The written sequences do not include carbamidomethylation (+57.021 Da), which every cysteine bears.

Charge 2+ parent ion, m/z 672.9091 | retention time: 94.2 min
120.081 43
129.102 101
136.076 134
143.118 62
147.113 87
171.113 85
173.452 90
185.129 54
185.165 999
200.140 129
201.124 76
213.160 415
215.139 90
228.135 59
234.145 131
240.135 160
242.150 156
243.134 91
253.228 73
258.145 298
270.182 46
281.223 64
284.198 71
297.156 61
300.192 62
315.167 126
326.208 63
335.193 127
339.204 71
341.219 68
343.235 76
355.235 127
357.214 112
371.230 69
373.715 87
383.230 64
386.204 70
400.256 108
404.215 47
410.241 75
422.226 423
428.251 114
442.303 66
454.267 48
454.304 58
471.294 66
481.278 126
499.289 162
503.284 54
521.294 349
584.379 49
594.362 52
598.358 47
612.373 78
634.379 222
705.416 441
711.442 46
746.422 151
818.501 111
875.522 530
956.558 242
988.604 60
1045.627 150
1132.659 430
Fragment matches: y1 at 147.113, y2 at 234.145, y3 at 335.193, y4 at 422.226, y5 at 521.294, y6 at 634.379, y7 at 705.416, y8 at 818.501, y9 at 875.522, y10 at 988.604, y11 at 1045.627, y12 at 1132.659, b2 at 213.160, b3 at 300.192, b4 at 357.214, b8 at 711.442, y1-H2O at 129.102, y4-H2O at 404.215, y5-H2O at 503.284, b4-H2O at 339.204, a2 at 185.165, internal GL-CO at 143.118, internal GL at 171.113, internal IA at 185.129, internal LS at 201.124, internal GLG at 228.135, internal LSG-H2O at 240.135, internal GIA at 242.150, internal LSG at 258.145, internal LGI at 284.198, internal SGLG at 315.167, internal GLGI at 341.219, internal LGIA at 355.235, internal LSGL at 371.230
Possible identities: {"VLSGLGIAIVSTSK": "very strong"}
Molecular formula: C60H109N15O19
Calculated monoisotopic mass: 1343.8024 Da
Share of listed intensity explained: 71%
Bond coverage: 12 of 13
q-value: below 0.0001
Protein: Small ribosomal subunit protein uS8 (rpsH, Q8RIH0)
Taxon: Fusobacterium nucleatum
Observed mass: 1343.804 Da

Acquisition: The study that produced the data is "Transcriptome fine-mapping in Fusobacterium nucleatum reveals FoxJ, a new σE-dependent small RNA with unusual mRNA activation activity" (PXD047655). Species sampled: Fusobacterium nucleatum subsp. nucleatum ATCC 23726. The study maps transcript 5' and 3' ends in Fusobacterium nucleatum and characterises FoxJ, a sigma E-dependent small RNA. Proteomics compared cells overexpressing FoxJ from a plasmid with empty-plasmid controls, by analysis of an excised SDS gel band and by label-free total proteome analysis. The sample was digested using trypsin. Peptides were fragmented with HCD and the spectra were recorded on Orbitrap Fusion.